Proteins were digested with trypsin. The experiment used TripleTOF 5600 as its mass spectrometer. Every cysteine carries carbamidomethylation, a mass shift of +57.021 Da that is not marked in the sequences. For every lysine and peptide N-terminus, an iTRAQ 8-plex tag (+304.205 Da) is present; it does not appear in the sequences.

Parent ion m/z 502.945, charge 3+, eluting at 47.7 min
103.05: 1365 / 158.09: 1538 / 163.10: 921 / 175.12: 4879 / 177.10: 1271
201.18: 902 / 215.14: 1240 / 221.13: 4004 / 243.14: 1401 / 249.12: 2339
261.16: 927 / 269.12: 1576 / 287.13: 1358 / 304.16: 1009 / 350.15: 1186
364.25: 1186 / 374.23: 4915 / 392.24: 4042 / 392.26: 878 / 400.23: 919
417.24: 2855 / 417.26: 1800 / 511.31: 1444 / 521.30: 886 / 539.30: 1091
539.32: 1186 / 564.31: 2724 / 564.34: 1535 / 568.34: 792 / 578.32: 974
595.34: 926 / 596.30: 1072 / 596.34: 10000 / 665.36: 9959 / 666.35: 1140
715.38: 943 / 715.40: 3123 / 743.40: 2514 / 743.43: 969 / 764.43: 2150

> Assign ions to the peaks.
175.12 y1 | 304.16 y2 | 417.24 y3 | 564.31 y4 | 665.36 y5 | 764.43 y6 | 392.24 b1 | 539.32 b2 | 596.34 b3 | 743.40 b4 | 158.09 y1-NH3 | 287.13 y2-NH3 | 521.30 b2-H2O | 578.32 b3-H2O | 364.25 a1 | 511.31 a2 | 568.34 a3 | 715.40 a4 | 215.14 internal LE-CO | 221.13 internal TF-CO | 243.14 internal LE | 249.12 internal TF

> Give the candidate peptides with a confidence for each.
SFGFVTFLER
Match probability: 99%

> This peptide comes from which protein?
RRM domain-containing protein (Ahy_A06g029867, A0A445CUG1), residues 259 to 268; number of other genes with the same peptide: 1.

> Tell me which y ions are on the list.
y1, y2, y3, y4, y5 and y6.

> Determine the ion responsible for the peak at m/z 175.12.
The annotation at m/z 175.12 is y1, which stands for the last residue (R), charge 1+.

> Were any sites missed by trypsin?
None were missed.